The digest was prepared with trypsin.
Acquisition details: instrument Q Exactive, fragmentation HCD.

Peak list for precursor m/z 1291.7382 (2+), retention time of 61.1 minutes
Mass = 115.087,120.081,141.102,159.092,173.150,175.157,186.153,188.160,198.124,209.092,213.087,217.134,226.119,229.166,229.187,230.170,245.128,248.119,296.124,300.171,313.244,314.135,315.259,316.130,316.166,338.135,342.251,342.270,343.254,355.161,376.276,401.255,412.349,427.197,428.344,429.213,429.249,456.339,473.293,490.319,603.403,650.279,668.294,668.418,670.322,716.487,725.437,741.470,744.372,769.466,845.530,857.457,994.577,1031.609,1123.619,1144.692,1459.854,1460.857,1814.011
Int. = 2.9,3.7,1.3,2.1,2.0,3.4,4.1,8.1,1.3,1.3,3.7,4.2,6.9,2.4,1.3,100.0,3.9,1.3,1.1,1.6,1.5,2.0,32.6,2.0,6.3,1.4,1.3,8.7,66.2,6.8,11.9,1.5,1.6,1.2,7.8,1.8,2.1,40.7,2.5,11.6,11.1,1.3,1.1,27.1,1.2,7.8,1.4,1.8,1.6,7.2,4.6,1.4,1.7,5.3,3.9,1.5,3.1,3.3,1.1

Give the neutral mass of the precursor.
Neutral mass: 2581.462 Da; formula: (m/z − 1.00728) × 2.

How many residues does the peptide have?
18 amino acid residues.

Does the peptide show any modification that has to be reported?
Yes. Present: a TMT 6/10/11-plex tag on the N-terminus and a TMT 6/10/11-plex tag on K18.

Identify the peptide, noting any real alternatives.
[TMT6plex]-ILPDTPQEPFALWEILNK[TMT6plex] 99%

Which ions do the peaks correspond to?
intact tag at 230.170; b1 at 343.254; b2 at 456.339; a1 at 315.259; b4 at 668.418; y1 at 376.276; y2 at 490.319; y3 at 603.403; a2 at 428.344; y4 at 716.487; b5 at 769.466; PQ internal at 226.119; PQE internal at 355.161; PFA internal at 316.166; y6 at 1031.609; y5 at 845.530; PF-CO internal at 217.134; PF internal at 245.128; b8 at 1123.619; Imm-F at 120.081; PD internal at 213.087; y10 13C at 1460.857; y10 at 1459.854; y2-NH3 at 473.293; Imm-W at 159.092; PFAL internal at 429.249; WE internal at 316.130; PDT internal at 314.135; LWE internal at 429.213; a5 at 741.470; b7 at 994.577; PFALWE internal at 744.372; LW internal at 300.171; y7 at 1144.692; PQ-CO internal at 198.124; PQEPFA internal at 670.322; PDT-H2O internal at 296.124; y13 at 1814.011

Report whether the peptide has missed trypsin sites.
No missed sites.

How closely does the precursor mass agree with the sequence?
Compared with the calculated m/z (1291.7354), the error amounts to +2.2 ppm.

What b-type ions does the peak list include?
b1, b2, b4, b5, b7 and b8.